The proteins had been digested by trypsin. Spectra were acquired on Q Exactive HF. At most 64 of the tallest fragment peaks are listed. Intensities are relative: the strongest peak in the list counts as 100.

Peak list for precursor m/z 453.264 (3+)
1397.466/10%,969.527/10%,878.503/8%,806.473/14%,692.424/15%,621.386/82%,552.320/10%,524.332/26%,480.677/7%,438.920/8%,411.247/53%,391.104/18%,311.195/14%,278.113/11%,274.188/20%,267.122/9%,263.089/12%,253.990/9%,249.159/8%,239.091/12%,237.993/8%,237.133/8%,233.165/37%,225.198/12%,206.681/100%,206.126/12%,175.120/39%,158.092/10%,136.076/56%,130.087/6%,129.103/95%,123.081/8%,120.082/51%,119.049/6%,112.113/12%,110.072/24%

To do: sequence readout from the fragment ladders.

In neutral form, the 3+ precursor at m/z 453.264 has a mass of 1356.770 Da.

y-ion series, C-terminus onward, starting at 19.018 (water plus a proton):
y1 175.120: +156.102 = R
y2 274.188: +99.068 = V
y3 411.247: +137.059 = H
y4 524.332: +113.085 = L/I
y5 621.386: +97.054 = P
y6 692.424: +71.038 = A
y7 806.473: +114.049 = N
y8 969.527: +163.054 = Y
Delta (MH+ - last y): 388.25 = a gap, left open

Partial sequence: {388.25}YNAPLHVR. Any L could be I.

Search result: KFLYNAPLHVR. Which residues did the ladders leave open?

388.25 = KFL (calculated 388.247)
Peptide mass: 1356.767 Da (calculated).

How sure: 99%
Annotation: 175.12 is y1; 274.19 is y2; 411.25 is y3; 206.13 is y3^2; 524.33 is y4; 621.39 is y5; 311.20 is y5^2; 692.42 is y6; 806.47 is y7; 969.53 is y8; 552.32 is b4; 158.09 is y1-NH3; 278.11 is internal YN; 110.07 is Imm-H; 120.08 is Imm-F; 136.08 is Imm-Y